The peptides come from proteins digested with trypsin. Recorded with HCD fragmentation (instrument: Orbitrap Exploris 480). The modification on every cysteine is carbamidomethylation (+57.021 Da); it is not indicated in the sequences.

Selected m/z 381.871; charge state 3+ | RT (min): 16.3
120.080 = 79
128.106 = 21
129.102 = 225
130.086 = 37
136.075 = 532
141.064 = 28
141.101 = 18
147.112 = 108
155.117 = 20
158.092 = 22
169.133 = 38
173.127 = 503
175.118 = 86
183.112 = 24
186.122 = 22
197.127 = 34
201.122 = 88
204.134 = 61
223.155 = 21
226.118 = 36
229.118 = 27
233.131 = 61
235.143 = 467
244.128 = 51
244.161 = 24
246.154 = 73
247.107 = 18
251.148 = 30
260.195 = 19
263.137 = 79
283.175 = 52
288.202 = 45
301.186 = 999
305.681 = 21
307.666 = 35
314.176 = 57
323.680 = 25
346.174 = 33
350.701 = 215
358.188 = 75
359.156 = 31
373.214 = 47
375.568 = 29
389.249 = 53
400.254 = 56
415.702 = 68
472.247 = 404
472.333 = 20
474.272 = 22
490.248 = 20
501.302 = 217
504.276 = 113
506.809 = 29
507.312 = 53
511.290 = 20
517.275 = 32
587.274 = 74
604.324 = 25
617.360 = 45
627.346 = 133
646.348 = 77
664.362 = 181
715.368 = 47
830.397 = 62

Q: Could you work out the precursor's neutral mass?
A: Subtract 1.00728 from the m/z and multiply the result by 3: 1142.591 Da.

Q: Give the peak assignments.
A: y1 +R (175.12); y2 +A (246.15); y4 +PE (472.25); y5 +D (587.27); y6 +K (715.37); y6^2+ (358.19); y7 +D (830.40); y7^2+ (415.70); b2 +SI (201.12); y1-17 (158.09); b2-18 (183.11); a2 (173.13); int DKD (359.16)

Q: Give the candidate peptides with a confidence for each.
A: SIIDKDPEAR, 99%

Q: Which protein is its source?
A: MTOR-associated protein MEAK7 (eak-7, Q21342), residues 365 to 374.